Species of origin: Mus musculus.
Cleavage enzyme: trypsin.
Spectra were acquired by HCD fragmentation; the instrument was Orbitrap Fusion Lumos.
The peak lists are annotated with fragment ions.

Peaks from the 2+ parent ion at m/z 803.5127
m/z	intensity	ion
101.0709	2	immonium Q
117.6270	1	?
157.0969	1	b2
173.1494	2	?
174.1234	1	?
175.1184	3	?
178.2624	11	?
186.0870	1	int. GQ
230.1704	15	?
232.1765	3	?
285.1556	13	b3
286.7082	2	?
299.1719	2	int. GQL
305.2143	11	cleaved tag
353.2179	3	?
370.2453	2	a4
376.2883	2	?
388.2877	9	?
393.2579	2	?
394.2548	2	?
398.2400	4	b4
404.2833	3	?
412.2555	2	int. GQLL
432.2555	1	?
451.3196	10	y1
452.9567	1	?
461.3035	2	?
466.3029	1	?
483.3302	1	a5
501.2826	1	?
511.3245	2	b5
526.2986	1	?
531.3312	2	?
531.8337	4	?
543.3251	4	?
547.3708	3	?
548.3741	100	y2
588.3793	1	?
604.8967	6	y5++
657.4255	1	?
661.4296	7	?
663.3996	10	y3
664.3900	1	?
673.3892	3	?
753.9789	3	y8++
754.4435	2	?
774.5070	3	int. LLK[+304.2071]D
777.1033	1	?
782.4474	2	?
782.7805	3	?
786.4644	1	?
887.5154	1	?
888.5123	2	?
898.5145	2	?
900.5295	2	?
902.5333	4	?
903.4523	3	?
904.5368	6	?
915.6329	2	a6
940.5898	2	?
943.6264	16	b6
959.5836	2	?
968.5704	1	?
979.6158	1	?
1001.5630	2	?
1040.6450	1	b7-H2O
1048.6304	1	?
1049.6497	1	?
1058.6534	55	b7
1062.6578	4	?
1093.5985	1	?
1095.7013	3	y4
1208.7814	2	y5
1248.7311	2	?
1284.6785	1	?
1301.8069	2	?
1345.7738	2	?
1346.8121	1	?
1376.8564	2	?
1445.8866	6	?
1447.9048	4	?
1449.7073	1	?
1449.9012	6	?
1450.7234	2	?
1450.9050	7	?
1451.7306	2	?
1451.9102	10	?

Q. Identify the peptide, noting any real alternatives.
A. VGQLLK[+304.2071]DPK[+304.2071] (near certain, 99%)

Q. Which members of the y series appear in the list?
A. y1, y2, y3, y4, y5 and y8.